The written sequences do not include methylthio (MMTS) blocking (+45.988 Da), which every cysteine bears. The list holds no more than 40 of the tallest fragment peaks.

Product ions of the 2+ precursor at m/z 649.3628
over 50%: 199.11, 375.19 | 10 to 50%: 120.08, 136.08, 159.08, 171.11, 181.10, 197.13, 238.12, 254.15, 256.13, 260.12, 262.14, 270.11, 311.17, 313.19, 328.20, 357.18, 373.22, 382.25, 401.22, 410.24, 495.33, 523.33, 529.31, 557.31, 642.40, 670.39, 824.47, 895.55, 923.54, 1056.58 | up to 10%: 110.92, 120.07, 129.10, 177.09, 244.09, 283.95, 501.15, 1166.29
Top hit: FPGVGVLPGVPTGT
Est. probability: 99%
Elemental formula: C61H96N14O17; Calculated monoisotopic mass: 1296.7078 Da; Intensity explained: 83%; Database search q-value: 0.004; Stretches of unproven order: F1-V4, G5-V6, P8-G9, P11-T12
Annotated peaks:
mz,ion
120.07,y1
120.08,imm(F)
159.08,y2-H2O
171.11,internal PT-CO
177.09,y2
181.10,internal PT-H2O
197.13,internal VP
199.11,internal PT
238.12,internal PTG-H2O
254.15,internal PGV
256.13,internal PTG
260.12,y3-H2O
311.17,internal PGVG
313.19,internal GVGV
357.18,y4-H2O
373.22,a4
375.19,y4
401.22,b4
410.24,internal PGVGV
523.33,internal PGVGVL
529.31,a6
557.31,b6
642.40,a7
670.39,b7
824.47,b9
895.55,a10
923.54,b10

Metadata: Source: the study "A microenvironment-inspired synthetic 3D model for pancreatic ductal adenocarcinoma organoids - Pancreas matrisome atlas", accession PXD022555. Derived from Mus musculus. Recorded for this sample: strain: C57BL/6; material: pancreas; health: normal; extract: extracellular matrix proteins. The digestion used trypsin. The spectra were recorded on Q Exactive HF-X.